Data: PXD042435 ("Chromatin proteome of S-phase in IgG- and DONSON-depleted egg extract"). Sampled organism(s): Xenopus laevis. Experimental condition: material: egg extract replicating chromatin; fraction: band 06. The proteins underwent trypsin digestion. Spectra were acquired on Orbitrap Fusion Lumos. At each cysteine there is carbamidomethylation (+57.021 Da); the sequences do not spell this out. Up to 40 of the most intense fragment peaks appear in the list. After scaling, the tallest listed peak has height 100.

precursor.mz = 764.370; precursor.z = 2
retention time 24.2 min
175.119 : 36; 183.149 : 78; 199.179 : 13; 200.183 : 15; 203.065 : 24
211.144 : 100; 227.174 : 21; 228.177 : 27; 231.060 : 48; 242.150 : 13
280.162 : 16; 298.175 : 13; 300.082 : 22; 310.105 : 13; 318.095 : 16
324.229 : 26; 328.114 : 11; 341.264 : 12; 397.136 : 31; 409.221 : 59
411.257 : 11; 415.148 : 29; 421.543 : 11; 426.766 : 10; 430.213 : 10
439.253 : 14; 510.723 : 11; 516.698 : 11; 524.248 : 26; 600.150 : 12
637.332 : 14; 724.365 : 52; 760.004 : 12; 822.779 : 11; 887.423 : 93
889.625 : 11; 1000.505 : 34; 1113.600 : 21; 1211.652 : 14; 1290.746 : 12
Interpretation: DDSPLLYSIDAYR
Chance of being right: 99%
Modifications: none
Calculated mass: 1526.7253 Da
Intensity explained: 75%
Cleavages seen: 10 of 12
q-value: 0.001
Order taken from the database: A11-Y12
Assigned peaks:
y1	175.12
int PL-CO	183.15
int LL-CO	199.18
a2	203.07
int PL	211.14
int LL	227.17
b2	231.06
int SPL	298.18
b3-H2O	300.08
b3	318.10
int PLL	324.23
b4-H2O	397.14
y3	409.22
b4	415.15
y4	524.25
y5	637.33
y6	724.37
y7	887.42
y8	1000.51
y9	1113.60